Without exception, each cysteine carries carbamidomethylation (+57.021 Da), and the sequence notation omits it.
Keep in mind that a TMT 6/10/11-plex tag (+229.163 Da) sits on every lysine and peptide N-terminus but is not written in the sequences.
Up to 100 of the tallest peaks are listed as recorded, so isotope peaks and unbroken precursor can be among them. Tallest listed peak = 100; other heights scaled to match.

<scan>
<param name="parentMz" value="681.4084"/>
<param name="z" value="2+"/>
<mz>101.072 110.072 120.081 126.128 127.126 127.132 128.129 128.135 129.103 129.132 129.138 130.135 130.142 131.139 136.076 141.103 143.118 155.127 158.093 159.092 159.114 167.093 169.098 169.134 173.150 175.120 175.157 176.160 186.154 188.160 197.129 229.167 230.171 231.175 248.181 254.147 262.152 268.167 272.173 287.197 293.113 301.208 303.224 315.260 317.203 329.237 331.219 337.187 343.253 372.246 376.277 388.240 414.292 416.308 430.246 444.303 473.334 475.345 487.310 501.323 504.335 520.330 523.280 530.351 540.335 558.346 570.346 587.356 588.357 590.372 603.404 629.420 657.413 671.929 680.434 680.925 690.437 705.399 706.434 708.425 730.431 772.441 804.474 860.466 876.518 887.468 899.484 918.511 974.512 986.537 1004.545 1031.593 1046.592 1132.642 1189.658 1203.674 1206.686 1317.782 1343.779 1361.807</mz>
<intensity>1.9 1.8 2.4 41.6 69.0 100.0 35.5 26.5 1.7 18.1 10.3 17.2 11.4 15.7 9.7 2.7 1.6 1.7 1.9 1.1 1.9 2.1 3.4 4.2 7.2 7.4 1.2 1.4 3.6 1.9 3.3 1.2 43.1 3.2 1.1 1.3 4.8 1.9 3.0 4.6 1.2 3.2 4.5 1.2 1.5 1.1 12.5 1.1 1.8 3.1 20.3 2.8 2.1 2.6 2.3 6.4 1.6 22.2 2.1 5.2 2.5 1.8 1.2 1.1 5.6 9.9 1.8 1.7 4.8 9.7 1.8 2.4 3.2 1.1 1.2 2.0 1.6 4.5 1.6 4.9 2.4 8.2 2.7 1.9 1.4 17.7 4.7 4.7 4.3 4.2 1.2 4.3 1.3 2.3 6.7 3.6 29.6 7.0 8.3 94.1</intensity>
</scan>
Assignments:
y1: 376.277
y2: 475.345
y3: 590.372
y4: 705.399
y5: 804.474
y6: 918.511
y7: 1031.593
b1: 331.219
b2: 444.303
b3: 558.346
b4: 657.413
b5: 772.441
b6: 887.468
b7: 986.537
b3-H2O: 540.335
a1: 303.224
a2: 416.308
a3: 530.351
a4: 629.420
p: 1361.807
cleaved tag: 230.171
tag reporter: 126.128
tag reporter: 127.126
tag reporter: 127.132
tag reporter: 128.129
tag reporter: 128.135
tag reporter: 129.132
tag reporter: 129.138
tag reporter: 130.135
tag reporter: 130.142
tag reporter: 131.139
cleaved tag iso1: 231.175
Likeliest peptide: TLNVDDVK, probability 0.99
Modifications: only the fixed ones
Calculated mass: 1360.7968 Da
Intensity explained: 75%
Species: Cupriavidus necator
Order not fixed by the main ion series: none

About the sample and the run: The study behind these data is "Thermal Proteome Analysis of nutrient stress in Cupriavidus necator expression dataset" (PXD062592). Taxon: Cupriavidus necator H16. Sample conditions: strain: H16; material: cells. The digestion used trypsin. The instrument used was Q Exactive. The software merged each recognised isotope cluster into one peak at charge 1.